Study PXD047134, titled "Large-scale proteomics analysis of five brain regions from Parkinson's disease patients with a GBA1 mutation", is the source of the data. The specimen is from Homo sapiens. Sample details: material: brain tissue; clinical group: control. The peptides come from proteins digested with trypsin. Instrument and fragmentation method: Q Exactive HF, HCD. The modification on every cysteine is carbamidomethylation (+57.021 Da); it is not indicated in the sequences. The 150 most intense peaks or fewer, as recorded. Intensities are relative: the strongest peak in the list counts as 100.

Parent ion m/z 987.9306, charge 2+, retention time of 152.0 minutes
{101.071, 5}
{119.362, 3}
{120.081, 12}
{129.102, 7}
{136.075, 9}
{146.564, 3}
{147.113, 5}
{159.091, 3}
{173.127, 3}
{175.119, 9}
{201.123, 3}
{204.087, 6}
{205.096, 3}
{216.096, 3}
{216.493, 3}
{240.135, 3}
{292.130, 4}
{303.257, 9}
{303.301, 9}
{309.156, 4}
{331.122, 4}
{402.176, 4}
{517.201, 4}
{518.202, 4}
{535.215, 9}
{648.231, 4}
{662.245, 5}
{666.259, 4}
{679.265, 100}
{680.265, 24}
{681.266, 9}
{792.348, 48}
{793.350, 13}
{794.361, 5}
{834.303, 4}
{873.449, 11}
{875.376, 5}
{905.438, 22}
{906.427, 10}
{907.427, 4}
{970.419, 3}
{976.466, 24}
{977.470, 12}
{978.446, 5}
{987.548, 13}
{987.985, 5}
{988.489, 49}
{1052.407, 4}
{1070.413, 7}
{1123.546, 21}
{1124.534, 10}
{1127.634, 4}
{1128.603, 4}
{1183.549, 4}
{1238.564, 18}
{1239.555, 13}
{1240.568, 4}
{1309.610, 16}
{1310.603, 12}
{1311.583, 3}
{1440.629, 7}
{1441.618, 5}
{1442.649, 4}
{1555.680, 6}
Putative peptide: FGSQDMADFAILPSCCR
Estimated confidence: 99%
Close rivals: none found
Elemental formula: C83H127N23O27S3
Mass error: +1.6 ppm
Share of listed intensity explained: 64%
Bond coverage: 12 of 16
Species: Homo sapiens
Peak annotations: Imm-Q (101.071); Imm-F (120.081); y1 (175.119); b2 (205.096); int(SQ) (216.096); b3 (292.130); int(SQD) (331.122); b4-H2O (402.176); b5-H2O (517.201); b5 (535.215); y5-NH3 (662.245); b6 (666.259); y5 (679.265); y5 13C (680.265); y5 13C2 (681.266); y6 (792.348); y6 13C (793.350); y6 13C2 (794.361); b8-H2O (834.303); y7 (905.438); y8 (976.466); y8 13C (977.470); b10-H2O (1052.407); b10 (1070.413); y9 (1123.546); y10 (1238.564); y11 (1309.610); y11 13C (1310.603); y12 (1440.629); y13 (1555.680)